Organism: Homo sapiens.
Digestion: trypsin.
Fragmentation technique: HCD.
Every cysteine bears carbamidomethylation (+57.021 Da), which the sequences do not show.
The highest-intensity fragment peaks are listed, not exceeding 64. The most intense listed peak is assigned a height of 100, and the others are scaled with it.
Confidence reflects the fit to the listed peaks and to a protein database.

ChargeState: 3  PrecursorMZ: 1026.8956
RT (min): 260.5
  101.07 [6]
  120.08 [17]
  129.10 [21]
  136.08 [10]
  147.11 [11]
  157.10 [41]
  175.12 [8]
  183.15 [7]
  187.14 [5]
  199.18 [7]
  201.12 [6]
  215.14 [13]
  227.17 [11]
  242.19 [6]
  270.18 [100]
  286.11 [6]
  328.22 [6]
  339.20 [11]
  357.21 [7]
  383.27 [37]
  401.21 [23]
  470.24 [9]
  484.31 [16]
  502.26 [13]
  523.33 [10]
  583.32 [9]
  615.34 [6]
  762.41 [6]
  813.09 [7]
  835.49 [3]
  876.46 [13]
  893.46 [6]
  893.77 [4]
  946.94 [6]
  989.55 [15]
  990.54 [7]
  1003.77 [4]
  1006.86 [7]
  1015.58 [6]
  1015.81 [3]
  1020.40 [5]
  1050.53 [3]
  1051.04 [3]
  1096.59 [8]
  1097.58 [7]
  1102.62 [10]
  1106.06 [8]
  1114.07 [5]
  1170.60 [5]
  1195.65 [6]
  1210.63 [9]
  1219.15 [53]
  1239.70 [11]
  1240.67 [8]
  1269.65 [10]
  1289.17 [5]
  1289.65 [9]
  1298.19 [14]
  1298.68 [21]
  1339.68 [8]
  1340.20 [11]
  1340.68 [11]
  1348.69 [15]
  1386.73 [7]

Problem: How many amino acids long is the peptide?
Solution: 26 residues.

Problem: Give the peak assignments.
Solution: 270.18 b_2; 1219.15 y_20^2; 157.10 b_1; 383.27 b_3; 401.21 y_3; 129.10 a_1; 120.08 Imm-F; 484.31 b_4; 1348.69 y_23^2; 989.55 y_8; 1298.19 y_22^2; 502.26 y_4; 215.14 int(LT); 876.46 y_7; 1239.70 y_10; 339.20 int(PLQ); 227.17 int(LL); 1340.20 y_23-NH3^2; 1102.62 y_9; 523.33 b_5-H2O; 1269.65 y_21^2; 470.24 int(LQNN); 1289.65 y_22-NH3^2; 1210.63 y_20-NH3^2; 1339.68 y_23-H2O^2; 175.12 y_1; 1386.73 y_11; 199.18 int(LL-CO); 615.34 y_5; 328.22 int(LLT); 762.41 y_6; 101.07 Imm-Q; 242.19 a_2; 1170.60 y_19^2; 1114.07 y_18^2; 1289.17 y_22-H2O^2; 187.14 int(LT-CO)

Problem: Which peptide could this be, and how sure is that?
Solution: (+43.01)-LLLTGTPLQNNLEELFHLLNFLTPER [high]

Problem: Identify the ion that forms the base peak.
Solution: The m/z 270.18 peak is b_2, meaning the first 2 residues (LL), charge 1+.

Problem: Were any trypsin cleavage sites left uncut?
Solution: Missed sites: 0.

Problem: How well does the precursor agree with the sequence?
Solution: A theoretical m/z of 1026.8923 puts the error at +3.2 ppm.

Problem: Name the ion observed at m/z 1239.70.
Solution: The peak at m/z 1239.70 is the ion y_10, which here means the last 10 residues (HLLNFLTPER), charge 1+.